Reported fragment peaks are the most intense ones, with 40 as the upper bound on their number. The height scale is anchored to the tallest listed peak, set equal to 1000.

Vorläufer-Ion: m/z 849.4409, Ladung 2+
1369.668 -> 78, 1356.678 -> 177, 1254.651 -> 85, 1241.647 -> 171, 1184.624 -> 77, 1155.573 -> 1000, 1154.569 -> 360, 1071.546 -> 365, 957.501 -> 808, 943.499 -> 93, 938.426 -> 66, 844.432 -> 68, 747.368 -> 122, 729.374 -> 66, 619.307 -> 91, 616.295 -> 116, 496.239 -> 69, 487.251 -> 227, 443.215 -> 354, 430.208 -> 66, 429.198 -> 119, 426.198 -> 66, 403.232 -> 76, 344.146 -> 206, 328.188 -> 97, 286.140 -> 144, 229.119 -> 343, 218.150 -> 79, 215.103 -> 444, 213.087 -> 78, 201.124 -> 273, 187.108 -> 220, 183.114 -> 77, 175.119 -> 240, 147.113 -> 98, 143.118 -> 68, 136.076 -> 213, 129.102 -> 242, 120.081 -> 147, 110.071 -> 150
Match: EVLDGLNPIQTDVER
Probability correct: 0.99
Modifications: none; Elemental formula: C72H120N20O27; Precursor mass error: +2.4 ppm; Intensity explained: 42%; Bond coverage: 10 of 14; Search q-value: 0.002; Source protein: Laminin subunit alpha-3 (LAMA3, Q16787); Organism: Homo sapiens; Observed mass: 1696.867 Da; Stretches of unproven order: E1-V2, P8-I9, T11-D12, V13-E14
Fragment annotation:
y1	175.119
y3	403.232
y5	619.307
y6	747.368
y8	957.501
y9	1071.546
y10	1184.624
y11	1241.647
y12	1356.678
b2	229.119
b5-18	496.239
a2	201.124
int(LDG)	286.140
int(VLD)	328.188
int(DVE)	344.146

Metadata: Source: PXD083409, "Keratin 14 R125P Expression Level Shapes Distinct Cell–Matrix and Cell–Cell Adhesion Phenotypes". This sample is of Homo sapiens origin. The study asks how the expression level of the dominant keratin 14 R125P mutation, which causes epidermolysis bullosa simplex, reshapes the adhesome and matrisome. Integrin adhesion complexes were isolated from isogenic human keratinocyte lines expressing defined ratios of wild-type and mutant K14 and quantified by label-free spectral-count proteomics. Sample details: material: integrin adhesion complexes from keratinocytes; time: 72 h culture; extract: DTBP-crosslinked integrin adhesion complex isolation, in-gel trypsin digestion. Proteins were proteolysed with trypsin. Note that the instrument was Q Exactive HF.